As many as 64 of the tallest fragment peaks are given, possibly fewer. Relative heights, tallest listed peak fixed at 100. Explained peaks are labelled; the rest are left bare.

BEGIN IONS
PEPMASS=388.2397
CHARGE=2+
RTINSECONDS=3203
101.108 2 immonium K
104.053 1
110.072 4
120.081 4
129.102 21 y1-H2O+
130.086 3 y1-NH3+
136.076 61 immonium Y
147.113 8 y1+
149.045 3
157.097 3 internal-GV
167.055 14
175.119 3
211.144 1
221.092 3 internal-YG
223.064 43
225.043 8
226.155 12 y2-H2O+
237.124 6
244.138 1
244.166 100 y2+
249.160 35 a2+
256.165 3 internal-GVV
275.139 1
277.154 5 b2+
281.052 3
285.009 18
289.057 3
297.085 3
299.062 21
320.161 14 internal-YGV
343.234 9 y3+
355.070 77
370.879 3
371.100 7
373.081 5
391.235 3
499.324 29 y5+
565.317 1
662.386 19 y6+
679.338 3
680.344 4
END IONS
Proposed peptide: IYGVVPK, firm
Explained intensity: 58%; Bond coverage: 5 of 6; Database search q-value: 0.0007; Protein's organism: Mus musculus; Precursor neutral mass: 774.465 Da; Order not shown by the fragments: G3-V4

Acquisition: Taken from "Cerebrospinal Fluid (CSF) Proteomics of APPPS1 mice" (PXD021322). Sample species: Mus musculus. 5 µL CSF denatured in urea/thiourea, reduced with DTT, alkylated with IAA, digested with LysC and trypsin, desalted on C18 StageTips; label-free 270 min nanoLC on 50 cm PepMap C18, Q Exactive top-10 DDA, two technical replicates. Recorded for this sample: material: cerebrospinal fluid; time: adult. The proteins had been digested by trypsin. Acquisition details: instrument Q Exactive, fragmentation HCD.